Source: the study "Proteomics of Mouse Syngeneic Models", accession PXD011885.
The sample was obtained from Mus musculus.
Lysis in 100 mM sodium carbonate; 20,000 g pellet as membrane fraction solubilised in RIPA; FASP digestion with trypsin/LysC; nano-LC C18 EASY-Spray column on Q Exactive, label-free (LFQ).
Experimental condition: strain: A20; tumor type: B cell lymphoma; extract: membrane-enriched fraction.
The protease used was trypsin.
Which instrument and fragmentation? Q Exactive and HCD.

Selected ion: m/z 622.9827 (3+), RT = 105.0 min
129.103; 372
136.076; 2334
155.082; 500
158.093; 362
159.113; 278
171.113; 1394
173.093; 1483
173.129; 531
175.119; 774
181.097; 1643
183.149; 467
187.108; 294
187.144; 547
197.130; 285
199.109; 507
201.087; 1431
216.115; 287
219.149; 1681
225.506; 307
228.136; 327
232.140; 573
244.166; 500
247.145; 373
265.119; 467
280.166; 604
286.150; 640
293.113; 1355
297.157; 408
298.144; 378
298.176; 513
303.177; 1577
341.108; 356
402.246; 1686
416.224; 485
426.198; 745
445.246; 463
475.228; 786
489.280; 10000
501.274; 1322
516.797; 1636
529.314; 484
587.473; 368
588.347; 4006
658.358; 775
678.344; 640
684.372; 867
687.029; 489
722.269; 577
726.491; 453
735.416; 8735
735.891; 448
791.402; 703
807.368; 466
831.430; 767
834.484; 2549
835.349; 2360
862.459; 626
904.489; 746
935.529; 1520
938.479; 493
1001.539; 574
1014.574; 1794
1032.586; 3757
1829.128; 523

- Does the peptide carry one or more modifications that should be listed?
  Nope.

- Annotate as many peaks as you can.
  175.119 [y1]; 232.140 [y2]; 303.177 [y3]; 402.246 [y4]; 489.280 [y5]; 588.347 [y6]; 735.416 [y7]; 834.484 [y8]; 935.529 [y9]; 1032.586 [y10]; 516.797 [y10²⁺]; 201.087 [b2]; 722.269 [b7]; 835.349 [b8]; 158.093 [y1-NH3]; 286.150 [y3-NH3]; 1014.574 [y10-H2O]; 173.093 [a2]; 159.113 [int(VS-CO)]; 171.113 [int(GI)]; 181.097 [int(PT-H2O)]; 187.108 [int(VS)]; 199.109 [int(PT)]; 219.149 [int(VF-CO)]; 228.136 [int(VAG)]; 247.145 [int(VF)]; 265.119 [int(EY-CO)]; 280.166 [int(PTV-H2O)]; 293.113 [int(EY)]; 298.176 [int(PTV)]; 445.246 [int(PTVF)]; 136.076 [imm Y]

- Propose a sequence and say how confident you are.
  AEYEGDGIPTVFVSVAGR, confident, 99%

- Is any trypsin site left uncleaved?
  Count: 0.

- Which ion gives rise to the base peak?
  Peak m/z 489.280 -> y5: the last 5 residues (SVAGR), charge 1+.